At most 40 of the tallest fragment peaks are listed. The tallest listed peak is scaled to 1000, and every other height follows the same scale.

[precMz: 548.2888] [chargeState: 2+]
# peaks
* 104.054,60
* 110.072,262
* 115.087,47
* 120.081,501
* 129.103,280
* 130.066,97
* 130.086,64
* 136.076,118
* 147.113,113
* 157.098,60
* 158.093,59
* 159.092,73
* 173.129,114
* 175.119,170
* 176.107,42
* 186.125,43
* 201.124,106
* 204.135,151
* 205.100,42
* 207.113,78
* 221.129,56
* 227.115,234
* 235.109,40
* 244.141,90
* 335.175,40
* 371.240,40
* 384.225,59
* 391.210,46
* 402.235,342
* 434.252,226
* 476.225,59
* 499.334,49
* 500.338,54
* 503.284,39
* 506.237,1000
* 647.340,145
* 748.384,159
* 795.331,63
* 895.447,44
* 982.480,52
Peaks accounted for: 147.11 y1; 204.14 y2; 402.24 y4; 503.28 y5; 647.34 y7; 748.38 y8; 895.45 y9; 982.48 y10; 201.12 b2; 129.10 y1-H2O; 130.09 y1-NH3; 186.13 y2-H2O; 384.23 y4-H2O; 173.13 a2; 120.08 immonium F
First choice: ISFTGSTPTGK
Certainty: 99%
Runners-up: none
Formula: C48H78N12O17
Calculated monoisotopic mass: 1094.5608 Da
Matched intensity: 42%
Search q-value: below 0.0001
Protein's organism: Neurospora crassa
Neutral mass: 1094.563 Da
Residues whose order the peaks leave open: G5-S6, P8-T9

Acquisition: Biological source: Neurospora crassa. Conditions of this sample: strain: FGSC 2489; genotype: wild type; medium: Vogel's salts, pre-grown on 2% sucrose; treatment: cellobiose; dose: 0.5%; time: 2 minute. The peptides result from digestion with trypsin. Measurements were performed with Q Exactive as the instrument.